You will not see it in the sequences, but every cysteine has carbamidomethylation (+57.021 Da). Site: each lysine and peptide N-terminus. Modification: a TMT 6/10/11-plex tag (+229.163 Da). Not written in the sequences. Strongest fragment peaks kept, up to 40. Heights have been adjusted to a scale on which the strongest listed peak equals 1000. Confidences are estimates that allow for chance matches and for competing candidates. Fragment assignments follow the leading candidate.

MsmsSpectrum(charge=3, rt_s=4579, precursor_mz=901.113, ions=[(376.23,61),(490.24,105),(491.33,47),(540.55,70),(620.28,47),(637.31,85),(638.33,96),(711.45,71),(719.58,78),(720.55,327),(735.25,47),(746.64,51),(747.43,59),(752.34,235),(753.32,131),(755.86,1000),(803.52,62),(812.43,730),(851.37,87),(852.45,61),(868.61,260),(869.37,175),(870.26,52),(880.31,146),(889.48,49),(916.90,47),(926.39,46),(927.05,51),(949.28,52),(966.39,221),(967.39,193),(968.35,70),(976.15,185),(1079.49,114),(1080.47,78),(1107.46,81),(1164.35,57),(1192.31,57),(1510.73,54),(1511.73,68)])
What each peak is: y1 +K at 376.23, y2 +N at 490.24, y3 +F at 637.31, y4 +D at 752.34, y5 +V at 851.37, y6 +D at 966.39, y7 +L at 1079.49, y12 2+ at 812.43, b14 2+ at 868.61, b15 2+ +D at 926.39, y3-NH3 at 620.28, y4-NH3 at 735.25, b15-H2O 2+ at 916.90, y2 isotope at 491.33, y4 isotope at 753.32, y5 isotope at 852.45, y7 isotope at 1080.47
Best hit: VSADTCNTCEAALLDVDFNK (0.90)
Modifications: only the fixed ones; Chemical formula: C108[13C]8H187N27[15N]2O40S2; Calculated monoisotopic mass: 2700.3141 Da; Intensity explained: 44%; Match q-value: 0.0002; Protein match: DNA topoisomerase 3-beta-1 (Top3b, Q9Z321); Taxon: Mus musculus; Residues whose order the peaks leave open: V1-T8, C9-L13

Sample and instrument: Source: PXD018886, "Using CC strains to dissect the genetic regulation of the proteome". The analysed material came from Mus musculus. Sample conditions: material: liver; strain: Collaborative Cross inbred strains (mixed); mixed: 10 Collaborative Cross mice of both sexes plus pooled reference channel. The peptides result from digestion with trypsin. Spectra from Orbitrap Fusion Lumos, fragmentation method CID. MS2 resolution: low (0.5 m/z tolerance).